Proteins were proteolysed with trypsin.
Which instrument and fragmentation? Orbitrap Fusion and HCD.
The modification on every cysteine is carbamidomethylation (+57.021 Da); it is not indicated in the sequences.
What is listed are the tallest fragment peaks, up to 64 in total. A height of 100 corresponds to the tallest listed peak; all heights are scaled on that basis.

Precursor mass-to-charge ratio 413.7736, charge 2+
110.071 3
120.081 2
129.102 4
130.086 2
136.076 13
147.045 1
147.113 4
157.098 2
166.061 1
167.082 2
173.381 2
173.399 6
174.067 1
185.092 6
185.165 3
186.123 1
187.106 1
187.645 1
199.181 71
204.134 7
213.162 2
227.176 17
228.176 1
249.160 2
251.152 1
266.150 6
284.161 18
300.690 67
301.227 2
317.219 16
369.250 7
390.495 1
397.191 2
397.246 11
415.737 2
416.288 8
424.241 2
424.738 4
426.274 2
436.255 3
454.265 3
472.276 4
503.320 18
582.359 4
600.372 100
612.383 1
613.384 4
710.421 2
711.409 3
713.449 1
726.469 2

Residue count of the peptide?
Length: 8 residues.

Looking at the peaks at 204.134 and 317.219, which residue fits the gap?
The separation is 113.085, consistent with leucine or isoleucine (L/I) at residue mass 113.084.

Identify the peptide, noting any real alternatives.
LLPSVLGK (prob. 0.99)

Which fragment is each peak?
129.10 y1-H2O, 130.09 y1-NH3, 147.11 y1, 157.10 PS-CO internal, 167.08 PS-H2O internal, 185.09 PS internal, 185.17 VL-CO internal, 186.12 y2-H2O, 187.11 y2-NH3, 199.18 a2, 204.13 y2, 213.16 VL internal, 227.18 b2, 228.18 b2 13C, 266.15 PSV-H2O internal, 284.16 PSV internal, 300.69 y6^2, 317.22 y3, 397.25 LPSV internal, 416.29 y4, 454.27 PSVLG internal, 503.32 y5, 582.36 y6-H2O, 600.37 y6